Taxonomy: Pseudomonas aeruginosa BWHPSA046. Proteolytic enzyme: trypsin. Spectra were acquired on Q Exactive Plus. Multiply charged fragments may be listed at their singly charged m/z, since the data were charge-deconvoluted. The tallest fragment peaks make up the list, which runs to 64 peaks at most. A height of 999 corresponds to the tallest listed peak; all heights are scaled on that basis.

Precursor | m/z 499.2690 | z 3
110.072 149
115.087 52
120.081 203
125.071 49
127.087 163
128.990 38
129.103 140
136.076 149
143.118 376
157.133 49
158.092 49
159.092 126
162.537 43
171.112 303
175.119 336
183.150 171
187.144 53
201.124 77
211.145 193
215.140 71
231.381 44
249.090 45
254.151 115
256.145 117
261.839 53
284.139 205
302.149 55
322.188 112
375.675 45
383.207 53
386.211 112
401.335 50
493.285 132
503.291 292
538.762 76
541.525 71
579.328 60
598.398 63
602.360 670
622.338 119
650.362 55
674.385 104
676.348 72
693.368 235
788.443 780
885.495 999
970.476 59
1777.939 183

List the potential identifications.
VALTGLTM(ox)AEK(carb)FR
Conf.: fairly confident, 90%
Alternatives: none close

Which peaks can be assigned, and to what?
{"120.081": "imm(F)", "143.118": "a2", "158.092": "y1-NH3", "171.112": "b2", "175.119": "y1", "322.188": "y2", "493.285": "y3", "622.338": "y4", "676.348": "y5-NH3", "693.368": "y5"}

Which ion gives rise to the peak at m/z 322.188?
You are looking at y2 at m/z 322.188, which corresponds to the last 2 residues (FR), charge 1+.

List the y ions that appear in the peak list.
y1, y2, y3, y4 and y5.

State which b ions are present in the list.
b2.

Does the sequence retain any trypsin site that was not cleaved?
Zero.